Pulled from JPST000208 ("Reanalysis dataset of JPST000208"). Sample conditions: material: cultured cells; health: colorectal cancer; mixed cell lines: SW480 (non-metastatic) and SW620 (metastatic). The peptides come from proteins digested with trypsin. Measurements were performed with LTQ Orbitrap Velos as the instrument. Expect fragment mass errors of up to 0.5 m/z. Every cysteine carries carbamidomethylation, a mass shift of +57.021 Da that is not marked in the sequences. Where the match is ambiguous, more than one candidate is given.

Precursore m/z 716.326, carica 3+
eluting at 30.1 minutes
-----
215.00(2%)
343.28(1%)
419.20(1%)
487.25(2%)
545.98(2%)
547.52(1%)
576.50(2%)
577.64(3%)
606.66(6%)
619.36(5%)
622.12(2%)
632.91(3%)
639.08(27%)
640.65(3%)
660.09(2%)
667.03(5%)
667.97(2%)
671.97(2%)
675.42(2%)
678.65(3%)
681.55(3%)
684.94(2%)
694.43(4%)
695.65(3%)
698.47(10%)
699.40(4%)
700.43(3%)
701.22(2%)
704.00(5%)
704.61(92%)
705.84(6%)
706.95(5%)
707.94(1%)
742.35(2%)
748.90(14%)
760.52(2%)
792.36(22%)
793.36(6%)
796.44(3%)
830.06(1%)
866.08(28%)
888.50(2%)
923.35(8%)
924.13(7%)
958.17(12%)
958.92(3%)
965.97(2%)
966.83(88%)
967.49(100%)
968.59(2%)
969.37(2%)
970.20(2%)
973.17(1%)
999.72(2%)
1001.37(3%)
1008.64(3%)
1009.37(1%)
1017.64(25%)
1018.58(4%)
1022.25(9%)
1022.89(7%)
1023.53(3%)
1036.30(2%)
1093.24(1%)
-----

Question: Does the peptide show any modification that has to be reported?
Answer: No modifications to list.

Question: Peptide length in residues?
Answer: Its length is 19 residues.

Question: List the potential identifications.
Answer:
  ITSDFSSEEDRSSSCLQAK: near certain

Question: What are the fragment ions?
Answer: b2 215.00 | y10^2 576.50 | y5 619.36 | y17-H2O^3 639.08 | y13^2 748.90 | y14^2 792.36 | y15^2 866.08 | y16^2 923.35 | y17-H2O^2 958.17 | y17^2 966.83 | y18^2 1017.64

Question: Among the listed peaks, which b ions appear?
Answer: b2.

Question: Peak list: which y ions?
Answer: y5, y10, y13, y14, y15, y16, y17 and y18.

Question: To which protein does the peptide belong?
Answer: Nesprin-2 (SYNE2, Q8WXH0), residues 1137 to 1155.